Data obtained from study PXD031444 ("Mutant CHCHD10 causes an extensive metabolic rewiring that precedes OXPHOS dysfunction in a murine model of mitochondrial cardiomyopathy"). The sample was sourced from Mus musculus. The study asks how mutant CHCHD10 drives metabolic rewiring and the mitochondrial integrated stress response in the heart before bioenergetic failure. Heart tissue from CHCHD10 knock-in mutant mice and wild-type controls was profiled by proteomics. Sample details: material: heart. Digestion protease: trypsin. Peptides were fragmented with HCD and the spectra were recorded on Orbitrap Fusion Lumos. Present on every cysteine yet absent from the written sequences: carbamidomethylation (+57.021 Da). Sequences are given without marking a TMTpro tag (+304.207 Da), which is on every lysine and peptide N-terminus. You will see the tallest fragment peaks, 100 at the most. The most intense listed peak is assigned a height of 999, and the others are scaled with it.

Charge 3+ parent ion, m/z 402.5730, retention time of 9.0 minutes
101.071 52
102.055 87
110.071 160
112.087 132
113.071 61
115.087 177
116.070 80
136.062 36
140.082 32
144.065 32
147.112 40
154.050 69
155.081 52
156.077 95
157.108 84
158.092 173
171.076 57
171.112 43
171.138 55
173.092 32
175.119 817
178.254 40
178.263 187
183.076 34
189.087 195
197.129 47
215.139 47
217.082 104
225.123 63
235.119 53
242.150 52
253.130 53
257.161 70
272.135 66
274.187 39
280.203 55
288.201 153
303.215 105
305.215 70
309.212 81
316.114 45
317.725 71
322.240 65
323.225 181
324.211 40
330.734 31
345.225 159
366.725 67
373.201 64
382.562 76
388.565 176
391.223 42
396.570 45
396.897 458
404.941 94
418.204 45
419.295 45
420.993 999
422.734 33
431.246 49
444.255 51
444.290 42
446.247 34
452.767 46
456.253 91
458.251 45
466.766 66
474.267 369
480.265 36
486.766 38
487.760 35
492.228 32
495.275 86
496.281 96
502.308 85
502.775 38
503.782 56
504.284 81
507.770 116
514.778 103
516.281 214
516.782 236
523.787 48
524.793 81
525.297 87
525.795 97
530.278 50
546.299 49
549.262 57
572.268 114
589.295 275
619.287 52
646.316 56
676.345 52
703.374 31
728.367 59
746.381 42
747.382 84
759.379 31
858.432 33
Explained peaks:
* 175.119 = y1+ +R
* 274.187 = y2+ +V
* 345.225 = y3+ +A
* 474.267 = y4+ +E
* 589.295 = y5+ +D
* 373.201 = y6++ +R
* 309.212 = b2++ +RR
* 366.725 = b3++ +D
* 431.246 = b4++ +E
* 466.766 = b5++ +A
* 157.108 = y1-H2O+
* 158.092 = y1-NH3+
* 257.161 = y2-NH3+
* 456.253 = y4-H2O+
* 572.268 = y5-NH3+
* 728.367 = y6-NH3+
* 422.734 = b4-NH3++
* 458.251 = b5-NH3++
* 396.570 = precursor-H2O+++
* 396.897 = precursor-NH3+++
* 316.114 = internal-DEA
* 102.055 = E immonium
* 112.087 = R-NH3 immonium
* 305.215 = cleaved tag
Top hit: RRDEAVR
Estimated confidence: 99%
Mods: only the fixed ones | Mass error: +0.9 ppm | Share of listed intensity explained: 35% | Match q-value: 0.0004 | Protein: Ubiquinol-cytochrome-c reductase complex assembly factor 3 (Uqcc3, Q8K2T4) | Position in protein: 49-55 | Observed mass: 1204.697 Da | Order not shown by the fragments: none